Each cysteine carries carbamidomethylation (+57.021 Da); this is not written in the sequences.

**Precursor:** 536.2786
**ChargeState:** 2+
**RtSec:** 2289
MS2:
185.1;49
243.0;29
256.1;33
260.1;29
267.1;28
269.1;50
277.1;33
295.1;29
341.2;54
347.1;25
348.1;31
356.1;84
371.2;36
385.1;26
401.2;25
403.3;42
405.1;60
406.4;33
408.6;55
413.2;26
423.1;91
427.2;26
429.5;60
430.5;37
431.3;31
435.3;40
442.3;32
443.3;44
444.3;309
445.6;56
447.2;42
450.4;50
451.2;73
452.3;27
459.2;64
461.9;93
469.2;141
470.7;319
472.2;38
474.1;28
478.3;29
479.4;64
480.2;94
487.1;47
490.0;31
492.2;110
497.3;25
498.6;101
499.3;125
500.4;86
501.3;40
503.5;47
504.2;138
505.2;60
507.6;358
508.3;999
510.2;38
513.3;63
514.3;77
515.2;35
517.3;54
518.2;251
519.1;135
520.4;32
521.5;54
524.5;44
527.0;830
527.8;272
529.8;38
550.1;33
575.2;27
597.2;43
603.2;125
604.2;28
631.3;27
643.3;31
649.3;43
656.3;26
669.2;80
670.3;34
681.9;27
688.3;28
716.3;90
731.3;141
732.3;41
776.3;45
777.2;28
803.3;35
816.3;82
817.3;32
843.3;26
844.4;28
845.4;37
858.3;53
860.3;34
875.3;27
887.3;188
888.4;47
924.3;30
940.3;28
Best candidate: ALAM(+15.99)EALSHL
Estimated confidence: 99%
Modifications: oxidation on M4; Precursor error: -0.4 ppm; Matched intensity: 33%; Bond coverage: 7 of 9; Neutral mass: 1070.543 Da; Residues the ladder does not order: A1-L2, E5-A6
Fragment ions: 527.0 precursor-H2O^2, 470.7 b9^2, 444.3 y8^2, 887.3 y8, 469.2 y4, 603.2 b6, 716.3 b7, 356.1 y3, 816.3 y7, 669.2 y6, 451.2 y4-H2O, 269.1 y2, 185.1 b2, 888.4 y8 isotope, 803.3 b8, 670.3 y6 isotope, 256.1 b3, 817.3 y7 isotope, 604.2 b6 isotope, 940.3 b9, 452.3 y4-H2O isotope, 385.1 b4-H2O

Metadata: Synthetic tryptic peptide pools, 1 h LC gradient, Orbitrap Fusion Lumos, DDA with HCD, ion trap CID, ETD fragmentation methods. Recorded for this sample: run type: standard; material: synthetic tryptic peptide pool. MS/MS fragmentation: CID. The fragment scans are low resolution (about ±0.5 m/z). Sample: chemically synthesised peptides.